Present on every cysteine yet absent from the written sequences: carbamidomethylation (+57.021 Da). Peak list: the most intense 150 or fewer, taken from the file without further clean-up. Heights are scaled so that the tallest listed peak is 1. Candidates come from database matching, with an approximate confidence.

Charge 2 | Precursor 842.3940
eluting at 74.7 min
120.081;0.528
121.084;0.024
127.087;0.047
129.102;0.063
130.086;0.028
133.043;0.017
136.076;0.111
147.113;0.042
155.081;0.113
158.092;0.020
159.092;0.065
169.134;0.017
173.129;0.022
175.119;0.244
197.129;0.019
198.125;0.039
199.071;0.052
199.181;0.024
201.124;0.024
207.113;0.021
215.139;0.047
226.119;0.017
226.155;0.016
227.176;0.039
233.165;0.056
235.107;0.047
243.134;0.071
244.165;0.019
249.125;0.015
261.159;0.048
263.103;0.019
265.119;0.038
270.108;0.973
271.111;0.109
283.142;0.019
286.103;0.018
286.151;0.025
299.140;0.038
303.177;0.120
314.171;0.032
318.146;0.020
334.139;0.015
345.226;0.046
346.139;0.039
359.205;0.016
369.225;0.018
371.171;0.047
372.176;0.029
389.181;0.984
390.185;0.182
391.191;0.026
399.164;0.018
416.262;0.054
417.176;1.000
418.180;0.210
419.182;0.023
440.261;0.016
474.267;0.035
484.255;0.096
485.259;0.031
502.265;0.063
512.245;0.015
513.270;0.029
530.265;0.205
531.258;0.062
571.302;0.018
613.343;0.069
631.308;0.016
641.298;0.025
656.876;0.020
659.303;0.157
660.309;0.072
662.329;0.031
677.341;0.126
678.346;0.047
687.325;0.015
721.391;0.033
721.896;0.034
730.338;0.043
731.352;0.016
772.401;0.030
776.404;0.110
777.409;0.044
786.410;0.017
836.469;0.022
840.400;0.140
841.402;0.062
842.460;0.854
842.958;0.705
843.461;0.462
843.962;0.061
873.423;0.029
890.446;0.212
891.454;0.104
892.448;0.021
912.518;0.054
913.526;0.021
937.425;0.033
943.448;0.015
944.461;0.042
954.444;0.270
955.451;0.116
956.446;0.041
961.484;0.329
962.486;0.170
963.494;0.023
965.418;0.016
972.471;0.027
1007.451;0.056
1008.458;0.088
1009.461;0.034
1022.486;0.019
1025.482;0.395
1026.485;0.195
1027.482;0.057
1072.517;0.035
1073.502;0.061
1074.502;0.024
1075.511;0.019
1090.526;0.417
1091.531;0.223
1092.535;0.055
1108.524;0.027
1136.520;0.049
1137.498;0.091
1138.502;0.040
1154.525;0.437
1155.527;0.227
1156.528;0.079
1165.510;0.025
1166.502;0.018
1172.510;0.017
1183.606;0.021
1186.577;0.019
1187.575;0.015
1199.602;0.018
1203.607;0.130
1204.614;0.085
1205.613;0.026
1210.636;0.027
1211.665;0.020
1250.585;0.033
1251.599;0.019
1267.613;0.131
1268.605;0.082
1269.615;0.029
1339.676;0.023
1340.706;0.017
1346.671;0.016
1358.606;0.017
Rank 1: (+26)-AGDFLEANYM(ox)NLQR - 90%
Mods: an acetaldehyde adduct on the N-terminus and oxidation on M10 | Calculated mass: 1682.7723 Da | Intensity explained: 71% | Measured neutral mass: 1682.773 Da
What each peak is:
ion	m/z
y_1	175.12
y_2	303.18
y_3	416.26
y_5	677.34
y_6	840.40
y_7	954.44
y_8	1025.48
y_9	1154.53
y_10	1267.61
b_2	155.08
b_3	270.11
b_4	417.18
b_5	530.27
b_6	659.30
b_7	730.34
b_9	1007.45
y_1-NH3	158.09
y_2-NH3	286.15
y_5-CH4SO	613.34
y_6-CH4SO	776.40
y_7-CH4SO	890.45
y_7-NH3	937.43
y_8-CH4SO	961.48
y_8-NH3	1008.46
y_9-CH4SO	1090.53
y_9-H2O	1136.52
y_9-NH3	1137.50
y_10-CH4SO	1203.61
y_10-NH3	1250.59
b_4-H2O	399.16
b_5-H2O	512.25
b_6-H2O	641.30
a_2	127.09
a_4	389.18
a_5	502.27
a_6	631.31
int LE-CO	215.14
int FL-CO	233.17
int DF-CO	235.11
int LE	243.13
int FL	261.16
int DF	263.10
int LEA	314.17
imm. F	120.08
imm. Y	136.08
imm. F iso1	121.08
b_3 iso1	271.11
a_4 iso1	390.19
a_4 iso2	391.19
b_4 iso1	418.18
b_4 iso2	419.18
b_6 iso1	660.31
y_5 iso1	678.35
y_6-CH4SO iso1	777.41
y_6 iso1	841.40
y_7-CH4SO iso1	891.45
y_7 iso1	955.45
y_7 iso2	956.45
y_8-CH4SO iso1	962.49
y_8-CH4SO iso2	963.49
y_8-NH3 iso1	1009.46
y_8 iso1	1026.49
y_8 iso2	1027.48
y_9-CH4SO iso1	1091.53
y_9-CH4SO iso2	1092.54
y_9-NH3 iso1	1138.50
y_9 iso1	1155.53
y_9 iso2	1156.53
y_10-CH4SO iso1	1204.61
y_10-CH4SO iso2	1205.61
y_10-NH3 iso1	1251.60

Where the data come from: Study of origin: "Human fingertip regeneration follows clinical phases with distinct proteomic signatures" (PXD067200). Species: Homo sapiens. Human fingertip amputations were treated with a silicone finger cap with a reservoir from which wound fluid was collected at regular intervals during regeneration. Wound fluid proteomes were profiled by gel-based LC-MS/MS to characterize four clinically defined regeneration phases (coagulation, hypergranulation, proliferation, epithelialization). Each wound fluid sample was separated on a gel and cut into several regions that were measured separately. Sample details: material: wound fluid; clinical group: fingertip amputation wound; treatment: silicone finger cap. Protease for the digest: trypsin. Instrument: Q Exactive HF.